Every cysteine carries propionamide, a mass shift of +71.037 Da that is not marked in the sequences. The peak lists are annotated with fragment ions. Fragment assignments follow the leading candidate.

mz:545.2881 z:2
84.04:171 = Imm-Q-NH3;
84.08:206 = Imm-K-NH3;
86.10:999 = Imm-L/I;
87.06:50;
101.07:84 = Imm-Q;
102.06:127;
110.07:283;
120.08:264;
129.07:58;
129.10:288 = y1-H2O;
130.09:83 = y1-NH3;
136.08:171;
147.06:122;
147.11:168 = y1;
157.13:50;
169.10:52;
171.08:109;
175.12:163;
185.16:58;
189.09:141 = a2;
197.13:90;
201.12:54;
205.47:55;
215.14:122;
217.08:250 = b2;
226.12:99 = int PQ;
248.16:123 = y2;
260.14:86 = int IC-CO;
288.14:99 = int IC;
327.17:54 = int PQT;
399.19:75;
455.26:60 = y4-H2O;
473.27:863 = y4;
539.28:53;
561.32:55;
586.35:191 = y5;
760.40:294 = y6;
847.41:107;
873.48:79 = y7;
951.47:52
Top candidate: TDICIPQTK, almost certain
Chemical formula: C46H80N12O16S
Calculated mass: 1088.5536 Da
Matched intensity: 67%
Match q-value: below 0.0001
Neutral mass: 1088.562 Da

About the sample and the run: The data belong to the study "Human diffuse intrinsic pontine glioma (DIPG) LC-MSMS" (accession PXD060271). The sample was taken from Homo sapiens. The peptides come from proteins digested with trypsin. Instrument: Q Exactive HF, HCD.